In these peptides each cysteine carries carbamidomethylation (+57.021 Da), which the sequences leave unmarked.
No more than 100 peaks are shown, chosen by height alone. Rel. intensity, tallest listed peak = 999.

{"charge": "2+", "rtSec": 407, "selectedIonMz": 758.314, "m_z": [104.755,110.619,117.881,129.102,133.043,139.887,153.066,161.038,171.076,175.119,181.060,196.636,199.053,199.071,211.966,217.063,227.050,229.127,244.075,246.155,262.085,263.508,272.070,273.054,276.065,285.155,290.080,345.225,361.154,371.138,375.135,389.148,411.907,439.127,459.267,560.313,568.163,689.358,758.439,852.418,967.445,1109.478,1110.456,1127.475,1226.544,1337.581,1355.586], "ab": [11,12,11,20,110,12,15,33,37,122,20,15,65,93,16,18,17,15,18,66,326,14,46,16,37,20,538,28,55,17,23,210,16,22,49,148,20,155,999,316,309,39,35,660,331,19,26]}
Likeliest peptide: CEVCDYETNVAR
How sure: 0.99
Share of listed intensity explained: 71%
Cleavages seen: 11 of 11
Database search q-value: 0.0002
Observed mass: 1514.613 Da
Assigned peaks:
133.043  a_1
175.119  y_1
229.127  y_2-NH3
246.155  y_2
262.085  a_2
272.070  b_2-H2O
276.065  internal CD
285.155  internal NVA
290.080  b_2
345.225  y_3
361.154  a_3
371.138  b_3-H2O
375.135  internal VCD
389.148  b_3
439.127  internal CDY
459.267  y_4
560.313  y_5
689.358  y_6
852.418  y_7
967.445  y_8
1110.456  y_9-NH3
1127.475  y_9
1226.544  y_10
1337.581  y_11-H2O
1355.586  y_11

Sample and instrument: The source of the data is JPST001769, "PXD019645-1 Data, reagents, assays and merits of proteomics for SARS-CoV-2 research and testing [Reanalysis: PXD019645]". Protease: trypsin. The measurements were made on Orbitrap Fusion Lumos.